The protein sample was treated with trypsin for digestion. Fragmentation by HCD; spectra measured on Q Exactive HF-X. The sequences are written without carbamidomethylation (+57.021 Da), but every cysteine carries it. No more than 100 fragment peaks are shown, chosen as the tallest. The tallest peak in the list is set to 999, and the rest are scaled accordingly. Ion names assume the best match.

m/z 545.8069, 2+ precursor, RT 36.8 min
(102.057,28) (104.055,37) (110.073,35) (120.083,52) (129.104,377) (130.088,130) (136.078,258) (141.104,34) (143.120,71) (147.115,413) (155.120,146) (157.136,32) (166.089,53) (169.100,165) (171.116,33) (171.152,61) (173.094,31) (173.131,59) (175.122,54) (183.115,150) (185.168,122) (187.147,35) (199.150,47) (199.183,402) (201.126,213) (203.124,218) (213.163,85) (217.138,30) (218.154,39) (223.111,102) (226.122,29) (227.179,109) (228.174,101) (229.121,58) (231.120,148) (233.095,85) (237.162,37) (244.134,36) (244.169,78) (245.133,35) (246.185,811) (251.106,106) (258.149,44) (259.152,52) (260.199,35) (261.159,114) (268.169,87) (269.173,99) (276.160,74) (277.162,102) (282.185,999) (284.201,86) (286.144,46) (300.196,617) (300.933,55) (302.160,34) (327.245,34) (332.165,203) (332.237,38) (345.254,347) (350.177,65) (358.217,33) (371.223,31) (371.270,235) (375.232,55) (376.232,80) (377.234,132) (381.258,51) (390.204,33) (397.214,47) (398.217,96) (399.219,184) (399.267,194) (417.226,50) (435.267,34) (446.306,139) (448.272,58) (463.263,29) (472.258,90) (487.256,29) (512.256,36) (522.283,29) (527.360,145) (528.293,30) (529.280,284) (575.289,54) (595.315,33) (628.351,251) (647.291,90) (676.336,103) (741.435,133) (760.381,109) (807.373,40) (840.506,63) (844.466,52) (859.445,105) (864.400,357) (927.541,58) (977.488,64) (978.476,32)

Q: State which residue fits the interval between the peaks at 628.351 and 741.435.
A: The spacing of 113.084 matches leucine or isoleucine (L/I), whose residue mass is 113.084.

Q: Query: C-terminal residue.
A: It is lysine (K).

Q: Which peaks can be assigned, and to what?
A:
147.115: y1 +K
261.159: y2 +N
472.258: y4 +PN
529.280: y5 +G
628.351: y6 +V
741.435: y7 +I
371.223: y7^2
840.506: y8 +V
927.541: y9 +S
251.106: b2 +YS
350.177: b3 +V
463.263: b4 +I
129.104: y1-18
130.088: y1-17
244.134: y2-17
512.256: y5-17
233.095: b2-18
332.165: b3-18
223.111: a2
435.267: a4
282.185: int(SVI-18)
300.196: int(SVI)
399.267: int(SVIV)
136.078: immonium Y

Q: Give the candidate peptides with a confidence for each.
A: YSVIVGPNNK (confident)
Looks chimeric with: LLGMTGQENK (2+, m/z 545.79): b2 227.179, b3 284.201, y3 390.204, y5 575.289, y6 676.336, y7 807.373, y8 864.400, y9 977.488